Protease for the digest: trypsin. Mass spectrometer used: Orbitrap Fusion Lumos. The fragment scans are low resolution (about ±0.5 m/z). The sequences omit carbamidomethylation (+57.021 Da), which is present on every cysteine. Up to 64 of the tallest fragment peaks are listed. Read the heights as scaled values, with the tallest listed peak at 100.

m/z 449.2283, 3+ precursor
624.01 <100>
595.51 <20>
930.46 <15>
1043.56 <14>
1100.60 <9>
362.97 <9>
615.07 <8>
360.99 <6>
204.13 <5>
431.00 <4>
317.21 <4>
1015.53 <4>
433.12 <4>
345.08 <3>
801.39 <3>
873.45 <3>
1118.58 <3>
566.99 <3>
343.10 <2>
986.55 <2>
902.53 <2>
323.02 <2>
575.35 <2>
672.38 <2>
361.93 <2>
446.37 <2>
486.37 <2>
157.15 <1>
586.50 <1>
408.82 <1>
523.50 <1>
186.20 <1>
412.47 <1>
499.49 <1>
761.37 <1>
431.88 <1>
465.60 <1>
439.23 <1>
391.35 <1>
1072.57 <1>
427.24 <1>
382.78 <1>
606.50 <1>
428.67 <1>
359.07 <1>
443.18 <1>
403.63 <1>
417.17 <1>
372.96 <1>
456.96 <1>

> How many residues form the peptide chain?
The peptide has 13 residues.

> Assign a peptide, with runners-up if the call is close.
VGGSQRGEEELGK
Confidence in the match: 0.99

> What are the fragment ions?
204.13 = y2 | 317.21 = y3 | 566.99 = y10^2 | 595.51 = y11^2 | 624.01 = y12^2 | 615.07 = y12-18^2

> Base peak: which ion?
What appears at m/z 624.01 is y12^2, namely the last 12 residues (GGSQRGEEELGK), charge 2+.